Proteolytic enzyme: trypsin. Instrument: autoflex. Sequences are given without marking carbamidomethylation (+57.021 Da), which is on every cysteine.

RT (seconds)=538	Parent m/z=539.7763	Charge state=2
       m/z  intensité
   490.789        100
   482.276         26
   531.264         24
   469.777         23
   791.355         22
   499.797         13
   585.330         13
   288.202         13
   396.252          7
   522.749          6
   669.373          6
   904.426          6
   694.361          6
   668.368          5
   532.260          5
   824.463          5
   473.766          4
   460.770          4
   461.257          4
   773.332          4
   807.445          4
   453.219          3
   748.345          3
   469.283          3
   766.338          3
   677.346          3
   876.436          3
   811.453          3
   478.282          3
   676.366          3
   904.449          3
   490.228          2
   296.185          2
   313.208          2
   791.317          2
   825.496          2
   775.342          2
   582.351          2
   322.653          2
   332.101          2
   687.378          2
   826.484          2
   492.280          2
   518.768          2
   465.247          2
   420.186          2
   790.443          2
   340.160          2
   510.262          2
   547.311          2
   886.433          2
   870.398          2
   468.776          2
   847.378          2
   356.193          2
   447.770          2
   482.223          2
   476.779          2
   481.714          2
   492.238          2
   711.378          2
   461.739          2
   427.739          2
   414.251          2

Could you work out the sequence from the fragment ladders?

Precursor neutral mass is 1077.538 Da (m/z 539.7763, charge state 2+).

The y series is read from the C-terminus and starts from water plus a proton (19.018):
y2 288.202: +269.184 = a gap consistent with L/I + R
y ion 585.330: +297.128 = a gap (residues unknown)
y ion 766.338: +181.008 = T(+79.97)
The whole peptide (MH+) lies 312.21 above the last y ion, matching a mass that would fit R + R

Stepping through the b ions from the N-terminus, beginning from a proton (1.007):
b2 313.208: +312.201 = a mass that would fit R + R
b ion 791.355: +478.147 = a gap (residues unknown)
b ion 904.449: +113.094 = L/I
How far from the last b ion to MH+ minus water? 156.09 = R

Putting the steps together: <312.201>T(+79.97)<297.128>LR. This is not a full sequence. Mass does not tell L from I, so L stands for either.

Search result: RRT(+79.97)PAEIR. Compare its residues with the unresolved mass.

- RR: calculated 312.202, observed 312.201
- PAE: calculated 297.132, observed 297.128
The peptide's calculated mass is 1077.544 Da.

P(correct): 0.95
Explained peaks: 288.202 y_2, 296.185 b_2-17, 313.208 b_2, 322.653 b_5-18^2, 396.252 b_3-98, 453.219 y_7-17^2, 490.789 prec-98^2, 531.264 prec-17^2, 585.330 y_5, 668.368 y_6-98, 748.345 y_6-18, 766.338 y_6, 773.332 b_6-18, 791.355 b_6, 824.463 y_7-98, 876.436 a_7, 886.433 b_7-18, 904.449 b_7